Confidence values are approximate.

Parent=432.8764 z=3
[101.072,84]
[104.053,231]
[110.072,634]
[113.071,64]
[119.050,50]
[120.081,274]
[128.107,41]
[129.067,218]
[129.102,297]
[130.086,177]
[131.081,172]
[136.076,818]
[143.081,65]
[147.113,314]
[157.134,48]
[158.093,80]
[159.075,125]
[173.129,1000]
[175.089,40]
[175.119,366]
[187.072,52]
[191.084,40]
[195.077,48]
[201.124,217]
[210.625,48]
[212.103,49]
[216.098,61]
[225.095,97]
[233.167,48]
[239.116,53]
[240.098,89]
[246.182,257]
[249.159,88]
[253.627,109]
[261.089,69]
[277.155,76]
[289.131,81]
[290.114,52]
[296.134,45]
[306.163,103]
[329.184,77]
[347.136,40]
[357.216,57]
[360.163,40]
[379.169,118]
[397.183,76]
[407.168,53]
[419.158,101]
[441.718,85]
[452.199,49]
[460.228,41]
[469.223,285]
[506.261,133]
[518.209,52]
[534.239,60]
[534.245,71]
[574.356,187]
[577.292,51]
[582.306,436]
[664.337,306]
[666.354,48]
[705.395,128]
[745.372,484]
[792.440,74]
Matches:
1. QQASHYLYMR (prob. 0.99)
Modified residues: none
Theoretical neutral mass: 1295.6081 Da
Share of listed intensity explained: 46%
Bonds covered: 6 of 9
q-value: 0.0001
Source protein: Ribosomal RNA-processing protein 7 homolog A (Rrp7a, D4AE65)
Residues: 34-43
Precursor neutral mass: 1295.607 Da
Matched peaks: a(1) 101.072, imm M 104.053, imm H 110.072, AS-CO internal 131.081, imm Y 136.076, y(1)-NH3 158.093, AS internal 159.075, y(1) 175.119, b(2)-H2O 239.116, b(2)-NH3 240.098, YL-CO internal 249.159, YL internal 277.155, y(2)-NH3 289.131, ASH internal 296.134, y(2) 306.163, b(4)-H2O 397.183, y(6)^2+ 441.718, y(3)-NH3 452.199, y(3) 469.223, b(5)-H2O 534.245, y(4) 582.306, y(5) 745.372

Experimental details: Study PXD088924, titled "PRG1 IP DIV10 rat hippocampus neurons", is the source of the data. Source organism: Rattus norvegicus. Sample details: material: primary hippocampal neurons, immunoprecipitate; time: 10 days in vitro. The digesting enzyme was trypsin. The data come from Q Exactive HF-X. Note that fragments of known charge are reported as if singly charged.